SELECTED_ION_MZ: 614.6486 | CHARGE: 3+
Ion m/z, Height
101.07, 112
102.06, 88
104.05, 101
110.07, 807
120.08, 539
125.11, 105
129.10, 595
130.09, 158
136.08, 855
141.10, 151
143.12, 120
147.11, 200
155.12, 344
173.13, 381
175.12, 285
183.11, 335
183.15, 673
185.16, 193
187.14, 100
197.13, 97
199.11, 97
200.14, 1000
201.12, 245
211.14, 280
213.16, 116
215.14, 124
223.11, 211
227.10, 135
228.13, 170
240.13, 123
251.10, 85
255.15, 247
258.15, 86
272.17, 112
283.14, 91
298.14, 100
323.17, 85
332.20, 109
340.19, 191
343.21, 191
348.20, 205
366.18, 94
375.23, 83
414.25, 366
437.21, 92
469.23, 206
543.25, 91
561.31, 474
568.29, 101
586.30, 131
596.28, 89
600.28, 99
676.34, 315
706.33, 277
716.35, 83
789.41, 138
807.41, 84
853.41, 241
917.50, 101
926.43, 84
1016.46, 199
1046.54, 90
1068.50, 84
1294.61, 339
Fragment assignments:
* 136.08 = Imm-Y
* 110.07 = Imm-H
* 183.15 = int. PL-CO
* 120.08 = Imm-F
* 561.31 = y_5
* 173.13 = a_2
* 414.25 = y_4
* 1294.61 = y_12
* 183.11 = b_2-H2O
* 676.34 = y_6
* 175.12 = y_1
* 211.14 = int. PL
* 255.15 = y_2-NH3
* 201.12 = b_2
* 223.11 = int. SY-CO
* 348.20 = int. PLH
* 343.21 = y_3
* 227.10 = int. PE
* 240.13 = int. AAP
* 272.17 = y_2
* 298.14 = int. PEA
* 199.11 = int. PE-CO
* 102.06 = Imm-E
* 251.10 = int. SY
* 926.43 = y_8
* 1068.50 = y_10
Proposed sequence: LSPLHPEAASYDFAAPR (highly likely)
Mods: none
Formula: C84H124N22O25
Monoisotopic mass: 1840.9108 Da
Intensity explained: 54%
Protein match: Ubiquitin conjugation factor E4 (NCU03357, V5IN07)
Position in protein: 365-381
Organism: Neurospora crassa
Measured neutral mass: 1840.924 Da
Residues the ladder does not order: L1-S2, P3-H5, P6-E7, S10-Y11

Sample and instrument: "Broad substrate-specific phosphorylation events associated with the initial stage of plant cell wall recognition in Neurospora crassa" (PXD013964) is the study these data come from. Species: Neurospora crassa. Enzyme used for proteolysis: trypsin. Measurements were performed with Q Exactive as the instrument.